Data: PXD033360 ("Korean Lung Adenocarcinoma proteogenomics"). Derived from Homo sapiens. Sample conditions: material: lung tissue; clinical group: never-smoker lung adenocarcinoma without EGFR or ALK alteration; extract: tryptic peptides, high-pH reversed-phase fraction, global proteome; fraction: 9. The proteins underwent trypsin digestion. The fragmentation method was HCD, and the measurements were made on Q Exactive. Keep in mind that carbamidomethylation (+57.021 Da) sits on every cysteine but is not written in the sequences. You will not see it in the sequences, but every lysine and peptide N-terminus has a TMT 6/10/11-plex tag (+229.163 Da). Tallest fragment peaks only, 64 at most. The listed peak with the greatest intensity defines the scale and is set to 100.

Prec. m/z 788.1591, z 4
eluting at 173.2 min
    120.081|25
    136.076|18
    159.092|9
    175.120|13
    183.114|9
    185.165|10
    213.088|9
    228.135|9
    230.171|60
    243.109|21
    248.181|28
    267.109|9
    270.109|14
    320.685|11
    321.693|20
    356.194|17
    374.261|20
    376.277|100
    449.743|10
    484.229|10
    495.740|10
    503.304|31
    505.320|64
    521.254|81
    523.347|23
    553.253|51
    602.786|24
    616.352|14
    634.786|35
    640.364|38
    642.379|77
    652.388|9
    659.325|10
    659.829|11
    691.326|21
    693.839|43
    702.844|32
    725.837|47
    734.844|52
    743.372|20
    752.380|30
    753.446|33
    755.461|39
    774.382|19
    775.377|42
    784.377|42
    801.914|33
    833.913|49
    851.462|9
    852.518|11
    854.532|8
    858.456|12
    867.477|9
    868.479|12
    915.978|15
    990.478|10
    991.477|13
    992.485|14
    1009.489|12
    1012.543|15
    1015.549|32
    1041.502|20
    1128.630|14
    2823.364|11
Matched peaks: y1 +K at 376.277 | y2 +E at 505.320 | y3 +H at 642.379 | y3 2+ at 321.693 | y4 +L at 755.461 | y5 +V at 854.532 | b6 at 990.478 | b6 2+ at 495.740 | b7 2+ +D at 553.253 | b8 2+ +Y at 634.786 | b9 2+ +L at 691.326 | b10 2+ +S at 734.844 | b11 2+ +V at 784.377 | b12 2+ +V at 833.913 | b7-CH4SO at 1041.502 | b10-H2O 2+ at 725.837 | b11-H2O 2+ at 775.377 | int. HE at 267.109 | imm Y at 136.076 | whole tag at 230.171 | b6 isotope at 991.477 | b6 2nd isotope at 992.485
Leading candidate: RM[Oxidation]PCAEDYLSVVLN[Deamidated]QLCVLHEK (25%) or RM[Oxidation]PCAEDYLSVVLNQ[Deamidated]LCVLHEK (15%) or none of these (60%)